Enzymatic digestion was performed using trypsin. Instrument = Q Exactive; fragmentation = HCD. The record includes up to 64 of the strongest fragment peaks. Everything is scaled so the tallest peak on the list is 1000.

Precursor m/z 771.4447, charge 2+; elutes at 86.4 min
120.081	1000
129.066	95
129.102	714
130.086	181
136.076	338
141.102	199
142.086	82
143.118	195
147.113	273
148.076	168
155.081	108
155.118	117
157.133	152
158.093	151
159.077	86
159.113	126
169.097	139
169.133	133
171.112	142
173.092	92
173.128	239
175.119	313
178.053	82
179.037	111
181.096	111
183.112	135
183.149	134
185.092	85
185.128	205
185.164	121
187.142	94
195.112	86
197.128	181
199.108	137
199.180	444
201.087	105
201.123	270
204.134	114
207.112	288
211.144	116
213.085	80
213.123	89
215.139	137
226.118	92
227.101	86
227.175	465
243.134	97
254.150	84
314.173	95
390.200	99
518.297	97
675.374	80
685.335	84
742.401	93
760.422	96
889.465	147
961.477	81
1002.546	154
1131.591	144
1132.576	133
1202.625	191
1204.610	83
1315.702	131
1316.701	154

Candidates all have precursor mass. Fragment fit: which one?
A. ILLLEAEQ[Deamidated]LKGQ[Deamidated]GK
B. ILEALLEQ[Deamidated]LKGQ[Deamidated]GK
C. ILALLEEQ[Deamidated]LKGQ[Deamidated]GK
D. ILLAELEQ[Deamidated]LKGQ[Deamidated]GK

Candidate D. Looking at matched b and y ions, we get 9 for A, 9 for B, 9 for C and 11 for D.

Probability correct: 0.98
Explained peaks:
147.113	y1
204.134	y2
390.200	y4
518.297	y5
760.422	y7
889.465	y8
1002.546	y9
1131.591	y10
1202.625	y11
1315.702	y12
227.175	b2
129.102	y1-H2O
130.086	y1-NH3
199.180	a2
314.173	LAE internal
1316.701	y12 iso1